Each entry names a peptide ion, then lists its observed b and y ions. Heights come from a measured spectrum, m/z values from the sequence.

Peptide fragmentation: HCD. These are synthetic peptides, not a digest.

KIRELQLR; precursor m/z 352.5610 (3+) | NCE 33
175.119/18 "y1"; 288.203/9 "y2"; 407.748/17 "y6(2+)"; 416.262/10 "y3"; 464.290/100 "y7(2+)";
529.346/9 "y4"; 658.388/14 "y5"

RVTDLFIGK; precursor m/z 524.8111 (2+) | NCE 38
147.113/21 "y1"; 204.134/66 "y2"; 256.177/1 "b2"; 317.218/14 "y3"; 357.224/2 "b3";
464.287/2 "y4"; 472.251/78 "b4"; 577.371/2 "y5"; 585.336/81 "b5"; 732.404/100 "b6";
845.488/11 "b7"; 902.509/8 "b8"

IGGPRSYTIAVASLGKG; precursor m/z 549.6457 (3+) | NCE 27
131.081/1 "y3(2+)"; 171.113/18 "b2"; 204.134/8 "y2"; 228.134/2 "b3"; 261.156/25 "y3";
266.658/2 "y6(2+)"; 316.192/10 "y7(2+)"; 351.711/4 "y8(2+)"; 374.240/14 "y4"; 416.719/14 "b8(2+)";
461.272/59 "y5"; 473.261/17 "b9(2+)"; 508.780/42 "b10(2+)"; 532.309/100 "y6"; 540.308/7 "y11(2+)";
558.314/13 "b11(2+)"; 568.320/2 "b6"; 593.833/4 "b12(2+)"; 631.377/66 "y7"; 637.349/3 "b13(2+)";
702.414/66 "y8"; 710.401/3 "y14(2+)"; 731.383/9 "b7"; 738.912/9 "y15(2+)"; 767.423/30 "y16(2+)";
832.431/73 "b8"; 945.515/36 "b9"; 1016.552/49 "b10"; 1115.621/3 "b11"

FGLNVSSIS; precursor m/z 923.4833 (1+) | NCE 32
205.097/22 "b2"; 219.134/4 "y2"; 306.166/3 "y3"; 318.181/34 "b3"; 393.198/2 "y4";
432.224/100 "b4"; 531.293/85 "b5"; 618.325/27 "b6"; 705.357/21 "b7"; 719.393/3 "y7";
818.441/10 "b8"

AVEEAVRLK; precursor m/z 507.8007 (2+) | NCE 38
147.113/6 "y1"; 171.113/44 "b2"; 260.197/5 "y2"; 293.705/4 "y5(2+)"; 300.155/6 "b3";
358.227/1 "y6(2+)"; 416.298/15 "y3"; 422.748/4 "y7(2+)"; 429.198/4 "b4"; 472.282/3 "y8(2+)";
515.366/20 "y4"; 586.404/53 "y5"; 715.446/56 "y6"; 755.405/2 "b7"; 844.489/100 "y7";
943.557/3 "y8"

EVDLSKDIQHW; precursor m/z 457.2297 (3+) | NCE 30
205.097/48 "y1"; 229.118/17 "b2"; 342.156/47 "y2"; 413.714/20 "y6(2+)"; 457.229/100 "b4";
470.215/17 "y3"; 513.772/34 "y8(2+)"; 514.767/3 "b9(2+)"; 571.285/100 "y9(2+)"; 583.299/18 "y4";
620.820/6 "y10(2+)"; 672.356/5 "b6"; 698.326/47 "y5"; 826.421/9 "y6"; 913.453/21 "y7"

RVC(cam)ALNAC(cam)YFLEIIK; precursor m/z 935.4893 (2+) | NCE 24
147.113/20 "y1"; 260.197/31 "y2"; 373.281/18 "y3"; 502.324/10 "y4"; 554.755/3 "b9(2+)";
600.329/4 "b5"; 615.408/7 "y5"; 628.289/33 "b10(2+)"; 684.831/38 "b11(2+)"; 714.372/4 "b6";
749.352/100 "b12(2+)"; 785.409/4 "b7"; 805.895/39 "b13(2+)"; 862.437/14 "b14(2+)"; 945.439/8 "b8";
1108.503/18 "b9"; 1255.571/16 "b10"; 1368.655/13 "b11"; 1497.698/19 "b12"; 1610.782/14 "b13";
1723.866/3 "b14"

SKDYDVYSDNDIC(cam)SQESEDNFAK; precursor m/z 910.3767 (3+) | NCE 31
147.113/22 "y1"; 216.134/17 "b2"; 218.150/31 "y2"; 331.161/16 "b3"; 365.218/22 "y3";
436.195/2 "b7(2+)"; 479.261/43 "y4"; 494.225/21 "b4"; 577.752/3 "y10(2+)"; 594.288/40 "y5";
609.251/42 "b5"; 651.760/15 "b11(2+)"; 657.767/7 "y11(2+)"; 708.320/74 "b6"; 723.331/27 "y6";
810.363/100 "y7"; 871.383/41 "b7"; 939.405/77 "y8"; 958.415/12 "b8"; 1067.464/24 "y9";
1073.442/14 "b9"; 1154.496/77 "y10"; 1187.485/6 "b10"; 1302.512/63 "b11"; 1314.527/75 "y11";
1415.596/16 "b12"; 1427.611/7 "y12"; 1542.638/2 "y13"; 1575.627/3 "b13"

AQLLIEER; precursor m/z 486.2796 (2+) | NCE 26
175.119/3 "y1"; 200.103/64 "b2"; 304.162/9 "y2"; 313.187/25 "b3"; 386.732/1 "y6(2+)";
426.271/5 "b4"; 433.204/15 "y3"; 546.288/40 "y4"; 659.372/57 "y5"; 772.456/100 "y6"

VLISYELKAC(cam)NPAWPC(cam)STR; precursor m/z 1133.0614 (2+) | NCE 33
175.119/10 "y1"; 213.160/29 "b2"; 326.244/3 "b3"; 413.276/4 "b4"; 523.229/3 "y4";
620.282/100 "y5"; 705.382/15 "b6"; 724.332/3 "y12(2+)"; 780.874/6 "y13(2+)"; 806.361/21 "y6";
877.398/4 "y7"; 926.927/3 "y15(2+)"; 970.443/4 "y16(2+)"; 974.451/50 "y8"; 1017.598/8 "b9";
1088.494/18 "y9"; 1248.525/28 "y10"; 1291.672/3 "b11"; 1319.562/50 "y11"; 1447.657/16 "y12";
1560.741/4 "y13"; 1689.784/3 "y14"

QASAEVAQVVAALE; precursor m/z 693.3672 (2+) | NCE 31
148.060/42 "y1"; 200.103/20 "b2"; 261.145/100 "y2"; 332.182/17 "y3"; 403.219/11 "y4";
487.215/9 "b5"; 502.287/9 "y5"; 586.283/12 "b6"; 657.320/17 "b7"; 785.379/64 "b8";
884.447/72 "b9"; 983.516/16 "b10"; 1054.553/14 "b11"; 1125.590/16 "b12"

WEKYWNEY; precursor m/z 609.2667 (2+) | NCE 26
182.081/100 "y1"; 311.124/14 "y2"; 316.129/29 "b2"; 425.167/12 "y3"; 444.224/6 "b3";
454.208/8 "b6(2+)"; 518.730/26 "b7(2+)"; 607.287/18 "b4"; 611.246/4 "y4"; 774.309/7 "y5";
793.367/17 "b5"; 902.404/59 "y6"; 907.410/25 "b6"; 1031.447/35 "y7"; 1036.452/36 "b7"

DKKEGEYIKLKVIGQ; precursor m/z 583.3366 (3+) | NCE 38
147.076/100 "y1"; 204.098/38 "y2"; 244.129/22 "b2"; 317.182/8 "y3"; 372.224/3 "b3";
501.267/7 "b4"; 544.345/12 "y5"; 657.429/16 "y6"; 687.331/8 "b6"; 688.893/8 "y12(2+)";
716.414/4 "b12(2+)"; 752.940/7 "y13(2+)"; 785.524/18 "y7"; 850.394/8 "b7"; 963.478/7 "b8"